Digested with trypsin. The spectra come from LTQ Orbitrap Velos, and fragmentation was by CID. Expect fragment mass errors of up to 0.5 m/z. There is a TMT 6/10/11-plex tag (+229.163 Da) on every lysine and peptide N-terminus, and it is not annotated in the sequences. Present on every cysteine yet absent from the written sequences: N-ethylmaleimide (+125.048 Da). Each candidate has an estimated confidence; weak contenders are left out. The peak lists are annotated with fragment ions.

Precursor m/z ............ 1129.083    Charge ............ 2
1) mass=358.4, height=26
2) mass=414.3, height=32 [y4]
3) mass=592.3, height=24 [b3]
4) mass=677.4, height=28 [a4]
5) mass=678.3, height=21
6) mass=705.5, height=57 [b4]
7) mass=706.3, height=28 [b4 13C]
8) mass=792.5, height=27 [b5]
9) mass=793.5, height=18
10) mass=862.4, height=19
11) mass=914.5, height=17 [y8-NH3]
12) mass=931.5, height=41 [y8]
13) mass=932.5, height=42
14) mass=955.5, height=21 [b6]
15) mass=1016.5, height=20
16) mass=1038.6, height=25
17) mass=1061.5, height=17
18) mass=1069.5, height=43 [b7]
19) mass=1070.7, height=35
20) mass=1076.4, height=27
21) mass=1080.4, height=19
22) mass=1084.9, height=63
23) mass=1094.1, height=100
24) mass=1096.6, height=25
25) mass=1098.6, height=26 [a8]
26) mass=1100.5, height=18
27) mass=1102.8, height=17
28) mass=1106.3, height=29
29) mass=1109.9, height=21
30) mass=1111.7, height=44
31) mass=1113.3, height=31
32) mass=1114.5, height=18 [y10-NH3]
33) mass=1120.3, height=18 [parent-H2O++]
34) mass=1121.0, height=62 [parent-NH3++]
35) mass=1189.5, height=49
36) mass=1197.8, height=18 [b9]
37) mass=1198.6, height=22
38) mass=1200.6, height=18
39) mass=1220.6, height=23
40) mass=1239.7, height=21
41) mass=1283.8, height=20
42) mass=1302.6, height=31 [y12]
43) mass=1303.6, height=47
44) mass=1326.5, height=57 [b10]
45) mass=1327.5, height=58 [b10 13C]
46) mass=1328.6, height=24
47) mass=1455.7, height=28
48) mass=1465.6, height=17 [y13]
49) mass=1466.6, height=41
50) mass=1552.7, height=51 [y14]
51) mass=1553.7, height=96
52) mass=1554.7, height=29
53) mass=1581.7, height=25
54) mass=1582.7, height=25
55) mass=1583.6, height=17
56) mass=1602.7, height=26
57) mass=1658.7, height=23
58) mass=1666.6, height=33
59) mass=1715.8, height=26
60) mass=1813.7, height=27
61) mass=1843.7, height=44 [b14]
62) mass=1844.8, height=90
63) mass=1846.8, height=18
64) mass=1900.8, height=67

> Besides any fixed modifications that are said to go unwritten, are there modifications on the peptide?
No reportable modification.

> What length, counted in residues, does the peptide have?
It contains 18 residues.

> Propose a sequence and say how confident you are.
QSFLSYNGAEQFLEPARA 99%

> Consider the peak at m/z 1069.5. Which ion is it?
The signal at m/z 1069.5 is annotated b7: the first 7 residues (QSFLSYN), charge 1+.

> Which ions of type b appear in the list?
b3, b4, b5, b6, b7, b9, b10 and b14.

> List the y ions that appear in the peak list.
y4, y8, y12, y13 and y14.

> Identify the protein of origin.
ATP-binding cassette sub-family B member 10, mitochondrial (Abcb10, Q9JI39), residues 698 to 715.